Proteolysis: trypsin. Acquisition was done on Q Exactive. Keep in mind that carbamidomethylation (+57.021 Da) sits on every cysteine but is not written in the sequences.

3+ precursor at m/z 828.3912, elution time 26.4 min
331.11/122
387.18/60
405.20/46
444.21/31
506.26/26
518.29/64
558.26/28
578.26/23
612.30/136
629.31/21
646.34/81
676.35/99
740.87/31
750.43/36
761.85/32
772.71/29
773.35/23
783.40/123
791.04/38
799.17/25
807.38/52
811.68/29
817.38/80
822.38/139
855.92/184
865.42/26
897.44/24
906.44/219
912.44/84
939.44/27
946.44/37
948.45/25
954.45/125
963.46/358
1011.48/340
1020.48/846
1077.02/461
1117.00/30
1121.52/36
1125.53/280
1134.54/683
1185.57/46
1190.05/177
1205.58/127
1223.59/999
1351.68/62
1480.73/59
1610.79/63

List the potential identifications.
- NTDLNNTTEEKPDVEHQIEEK, secure

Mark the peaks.
405.20 = y(3), 444.21 = b(4), 506.26 = y(8) 2+, 518.29 = y(4), 558.26 = b(5), 578.26 = int(PDVEH), 612.30 = y(10) 2+, 629.31 = y(5)-NH3, 646.34 = y(5), 676.35 = y(11) 2+, 740.87 = y(12) 2+, 773.35 = b(7), 783.40 = y(6), 822.38 = parent-H2O 3+, 855.92 = y(14) 2+, 897.44 = y(15)-H2O 2+, 906.44 = y(15) 2+, 912.44 = y(7), 954.45 = y(16)-H2O 2+, 963.46 = y(16) 2+, 1011.48 = y(17)-H2O 2+, 1020.48 = y(17) 2+, 1077.02 = y(18) 2+, 1125.53 = y(19)-H2O 2+, 1134.54 = y(19) 2+, 1205.58 = y(10)-H2O, 1223.59 = y(10), 1351.68 = y(11), 1480.73 = y(12)

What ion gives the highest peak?
The identity of the m/z 1223.59 peak is y(10): the last 10 residues (PDVEHQIEEK), charge 1+.

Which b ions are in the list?
b4, b5 and b7.